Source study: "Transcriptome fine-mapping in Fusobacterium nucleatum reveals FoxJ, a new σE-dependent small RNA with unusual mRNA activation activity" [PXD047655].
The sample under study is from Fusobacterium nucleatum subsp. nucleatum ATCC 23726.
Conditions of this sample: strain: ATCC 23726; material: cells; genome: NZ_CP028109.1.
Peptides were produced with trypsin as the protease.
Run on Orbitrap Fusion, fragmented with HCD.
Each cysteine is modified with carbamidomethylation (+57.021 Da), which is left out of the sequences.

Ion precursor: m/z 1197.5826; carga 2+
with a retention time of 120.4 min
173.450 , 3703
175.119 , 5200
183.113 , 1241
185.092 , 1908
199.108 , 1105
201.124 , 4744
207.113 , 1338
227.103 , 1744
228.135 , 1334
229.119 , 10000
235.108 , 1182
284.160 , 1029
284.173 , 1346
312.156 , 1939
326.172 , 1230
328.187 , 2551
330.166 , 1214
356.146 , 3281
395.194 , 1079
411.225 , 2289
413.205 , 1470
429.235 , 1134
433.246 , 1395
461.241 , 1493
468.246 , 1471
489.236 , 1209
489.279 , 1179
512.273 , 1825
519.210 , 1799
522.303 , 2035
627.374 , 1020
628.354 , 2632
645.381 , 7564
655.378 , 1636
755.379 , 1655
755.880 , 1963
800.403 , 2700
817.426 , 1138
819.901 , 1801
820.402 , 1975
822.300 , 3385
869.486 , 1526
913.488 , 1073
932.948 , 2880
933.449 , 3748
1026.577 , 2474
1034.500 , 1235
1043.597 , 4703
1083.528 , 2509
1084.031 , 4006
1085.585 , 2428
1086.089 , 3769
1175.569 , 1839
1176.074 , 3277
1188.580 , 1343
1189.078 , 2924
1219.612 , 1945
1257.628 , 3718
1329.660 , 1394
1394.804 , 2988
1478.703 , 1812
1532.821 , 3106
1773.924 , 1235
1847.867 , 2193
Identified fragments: 175.119: y1 +R; 645.381: y5; 817.426: y7 +GD; 1043.597: y9 +II; 755.379: y13^2; 819.901: y14^2 +E; 932.948: y16^2 +PE; 1083.528: y19^2 +VTT; 229.119: b2 +VE; 328.187: b3 +V; 429.235: b4 +T; 627.374: y5-H2O; 628.354: y5-NH3; 800.403: y7-NH3; 913.488: y8-NH3; 1026.577: y9-NH3; 1329.660: y12-NH3; 1847.867: y16-NH3; 411.225: b4-H2O; 512.273: b5-H2O; 201.124: a2; 1188.580: precursor-H2O^2; 1189.078: precursor-NH3^2; 199.108: int(TP); 227.103: int(PE); 228.135: int(LN); 312.156: int(EVT-H2O); 330.166: int(EVT); 356.146: int(PEE); 519.210: int(PEEY); 755.880: y13^2 iso1; 820.402: y14^2 iso1; 933.449: y16^2 iso1; 1084.031: y19^2 iso1
Proposed sequence: VEVTTPEEYMGDIIGDLNSRR, 0.99
Mods: none
Elemental formula: C101H164N28O37S
Monoisotopic mass: 2393.1533 Da
Share of listed intensity explained: 61%
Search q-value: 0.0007
Source protein: Elongation factor G (fusA, Q8R602)
Stretches of unproven order: V1-E2, P6-E7, Y9-D12, G15-D16, L17-R20